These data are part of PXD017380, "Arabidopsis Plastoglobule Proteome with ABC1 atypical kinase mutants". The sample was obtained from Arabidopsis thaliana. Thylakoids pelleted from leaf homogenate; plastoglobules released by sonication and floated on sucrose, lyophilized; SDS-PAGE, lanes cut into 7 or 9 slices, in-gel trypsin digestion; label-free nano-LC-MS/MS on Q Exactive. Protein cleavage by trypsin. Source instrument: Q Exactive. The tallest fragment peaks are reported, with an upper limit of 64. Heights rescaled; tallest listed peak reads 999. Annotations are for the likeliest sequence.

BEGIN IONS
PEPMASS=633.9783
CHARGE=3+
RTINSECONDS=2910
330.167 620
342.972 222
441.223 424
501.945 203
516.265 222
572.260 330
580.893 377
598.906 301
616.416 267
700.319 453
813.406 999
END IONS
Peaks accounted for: SEL internal (330.167); y3 (441.223); b5 (516.265); y4 (572.260); y5 (700.319); y6 (813.406)
Possible identities:
* SVSELVEEDVLQMFM[+15.9949]K (80%)
* SVSELVEEDVLQM[+15.9949]FMK (10%)
The site of the modification is ambiguous.
Neutral mass: 1898.913 Da